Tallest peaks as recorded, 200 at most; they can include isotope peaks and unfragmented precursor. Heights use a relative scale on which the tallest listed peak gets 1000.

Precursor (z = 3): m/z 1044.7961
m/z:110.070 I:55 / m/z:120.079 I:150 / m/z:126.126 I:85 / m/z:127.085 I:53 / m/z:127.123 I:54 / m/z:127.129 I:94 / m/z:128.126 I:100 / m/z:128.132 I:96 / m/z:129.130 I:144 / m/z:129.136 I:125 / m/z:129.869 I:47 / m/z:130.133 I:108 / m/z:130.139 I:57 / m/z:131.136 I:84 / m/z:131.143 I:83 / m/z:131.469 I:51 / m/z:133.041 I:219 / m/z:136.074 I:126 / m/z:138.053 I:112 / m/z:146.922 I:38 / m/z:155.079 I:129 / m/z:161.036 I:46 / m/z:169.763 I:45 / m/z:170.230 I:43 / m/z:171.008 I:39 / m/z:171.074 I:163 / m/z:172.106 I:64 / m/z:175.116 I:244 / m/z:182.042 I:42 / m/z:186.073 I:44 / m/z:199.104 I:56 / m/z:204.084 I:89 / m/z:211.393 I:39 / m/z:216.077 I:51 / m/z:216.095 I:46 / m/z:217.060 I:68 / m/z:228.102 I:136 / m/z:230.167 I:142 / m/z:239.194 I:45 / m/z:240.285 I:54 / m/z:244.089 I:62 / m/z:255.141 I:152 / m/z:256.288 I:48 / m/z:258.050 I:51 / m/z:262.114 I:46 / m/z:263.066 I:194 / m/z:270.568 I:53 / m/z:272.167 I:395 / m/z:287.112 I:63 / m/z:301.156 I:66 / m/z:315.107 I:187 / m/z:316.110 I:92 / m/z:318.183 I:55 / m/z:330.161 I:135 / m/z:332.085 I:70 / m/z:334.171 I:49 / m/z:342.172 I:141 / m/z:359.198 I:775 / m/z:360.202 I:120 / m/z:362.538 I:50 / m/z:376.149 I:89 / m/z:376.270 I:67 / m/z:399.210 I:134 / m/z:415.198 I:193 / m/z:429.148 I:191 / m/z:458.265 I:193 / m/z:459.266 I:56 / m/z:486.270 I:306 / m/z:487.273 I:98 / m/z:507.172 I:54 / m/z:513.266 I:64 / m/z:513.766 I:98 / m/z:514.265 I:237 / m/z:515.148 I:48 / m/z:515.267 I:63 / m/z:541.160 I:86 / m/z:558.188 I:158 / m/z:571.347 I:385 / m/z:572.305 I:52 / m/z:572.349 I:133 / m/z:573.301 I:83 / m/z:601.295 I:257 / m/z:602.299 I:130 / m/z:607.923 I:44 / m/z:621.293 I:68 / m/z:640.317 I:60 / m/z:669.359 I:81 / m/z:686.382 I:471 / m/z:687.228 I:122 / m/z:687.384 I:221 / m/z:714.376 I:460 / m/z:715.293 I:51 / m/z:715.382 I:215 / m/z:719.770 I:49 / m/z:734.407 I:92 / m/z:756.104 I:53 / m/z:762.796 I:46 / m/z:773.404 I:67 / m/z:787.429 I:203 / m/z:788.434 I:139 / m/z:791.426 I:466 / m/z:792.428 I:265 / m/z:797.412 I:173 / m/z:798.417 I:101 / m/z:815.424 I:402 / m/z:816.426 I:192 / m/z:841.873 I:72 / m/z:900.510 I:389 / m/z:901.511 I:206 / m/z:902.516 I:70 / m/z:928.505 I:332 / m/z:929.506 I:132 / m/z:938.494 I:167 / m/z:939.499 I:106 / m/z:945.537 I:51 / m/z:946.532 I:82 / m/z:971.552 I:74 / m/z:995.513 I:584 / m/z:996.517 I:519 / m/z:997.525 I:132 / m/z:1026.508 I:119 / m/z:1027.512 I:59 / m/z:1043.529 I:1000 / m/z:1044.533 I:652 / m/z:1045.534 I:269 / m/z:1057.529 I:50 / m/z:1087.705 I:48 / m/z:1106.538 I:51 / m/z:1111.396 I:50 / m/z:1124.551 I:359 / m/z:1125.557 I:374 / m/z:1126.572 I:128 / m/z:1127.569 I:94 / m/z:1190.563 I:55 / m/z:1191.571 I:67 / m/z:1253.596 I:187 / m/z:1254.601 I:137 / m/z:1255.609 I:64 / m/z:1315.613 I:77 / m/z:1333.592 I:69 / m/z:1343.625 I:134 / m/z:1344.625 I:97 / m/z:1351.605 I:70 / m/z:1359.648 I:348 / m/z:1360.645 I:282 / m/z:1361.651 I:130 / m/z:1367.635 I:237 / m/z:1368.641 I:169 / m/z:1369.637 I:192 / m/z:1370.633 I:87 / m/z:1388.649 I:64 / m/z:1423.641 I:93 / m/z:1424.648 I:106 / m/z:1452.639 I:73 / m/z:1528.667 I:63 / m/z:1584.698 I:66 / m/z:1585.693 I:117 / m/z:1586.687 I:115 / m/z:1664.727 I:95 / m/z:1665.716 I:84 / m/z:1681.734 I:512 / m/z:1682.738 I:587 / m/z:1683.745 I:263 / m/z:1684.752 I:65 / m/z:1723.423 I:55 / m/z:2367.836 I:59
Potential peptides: {"RGSNVSLTLDM(ox)C(cam)TPGC(cam)NEEGFGYLVSPR": "almost certain, 99%"}
Molecular formula: C130H206N38O46S3 | Monoisotopic mass: 3131.4111 Da | Mass error: -14.2 ppm | Matched intensity: 71% | Backbone bonds with an ion: 22 of 27 | Protein match: Tyrosine-protein phosphatase non-receptor type 5 (Ptpn5, P54830) | Protein's organism: Mus musculus | Neutral mass: 3131.366 Da | Order taken from the database: R1-S3, D10-M11, C12-T13, G15-C16
Ion assignments:
mz,ion
359.198,y3
1682.738,y15 13C
995.513,y9
996.517,y9 13C
1681.734,y15
686.382,a7
791.426,y7
714.376,b7
815.424,b8
272.167,y2
900.510,a9
571.347,y5
1125.557,y10 13C
1124.551,y10
928.505,b9
486.270,a5
792.428,y7 13C
1683.745,y15 13C2
601.295,b6
175.116,y1
514.265,b5
1367.635,y12
687.384,a7 13C
133.041,imm C(cam)
715.382,b7 13C
901.511,a9 13C
787.429,a8
263.066,internal-DM(ox)
415.198,b4
458.265,y4
1369.637,y12 13C2
816.426,b8 13C
429.148,internal-PGC(cam)N
1253.596,y11
315.107,internal-PGC(cam)
797.412,b8-H2O
1368.641,y12 13C
938.494,y8
558.188,internal-PGC(cam)NE
255.141,y2-NH3
120.079,imm F
129.130,reporter ion
342.172,y3-NH3
788.434,a8 13C
1254.601,y11 13C
330.161,internal-TLD
399.210,b8-H2O 2+
572.349,y5 13C
929.506,b9 13C
997.525,y9 13C2
602.299,b6 13C
155.079,internal-PG
1126.572,b11-CH4SO
136.074,imm Y
129.136,reporter ion
687.228,internal-PGC(cam)NEE
360.202,y3 13C
1026.508,b10-NH3
1585.693,y14 13C
1586.687,y14 13C2
130.133,reporter ion
939.499,y8 13C
798.417,b8-H2O 13C
128.126,reporter ion
487.273,a5 13C
128.132,reporter ion
127.129,reporter ion
1127.569,b11-CH4SO 13C
734.407,y6
316.110,internal-EEG
376.149,internal-LDM(ox)
1370.633,y12 13C3
126.126,reporter ion
131.136,reporter ion
573.301,a6
131.143,reporter ion
902.516,a9 13C2
1191.571,b11 13C
1584.698,y14
301.156,b3
1684.752,y15 13C3
513.266,b10-H2O 2+
1255.609,y11 13C2
515.267,b5 13C
244.089,internal-NE
1027.512,b10-NH3 13C
130.139,reporter ion
199.104,internal-TP
459.266,y4 13C
1190.563,b11
127.123,reporter ion
127.085,internal-PG-CO
1106.538,y10-H2O
334.171,internal-GYL
262.114,internal-GFG
216.095,internal-NE-CO

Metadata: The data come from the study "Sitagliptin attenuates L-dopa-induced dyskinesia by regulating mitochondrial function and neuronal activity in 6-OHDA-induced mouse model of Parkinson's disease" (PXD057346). The biological material was derived from Mus musculus. Conditions of this sample: run type: fraction series; material: striatum; mixed conditions: vehicle + L-dopa and sitagliptin + L-dopa; fraction: fraction 11. Digestion enzyme: trypsin. Acquired on Orbitrap Exploris 240 with HCD.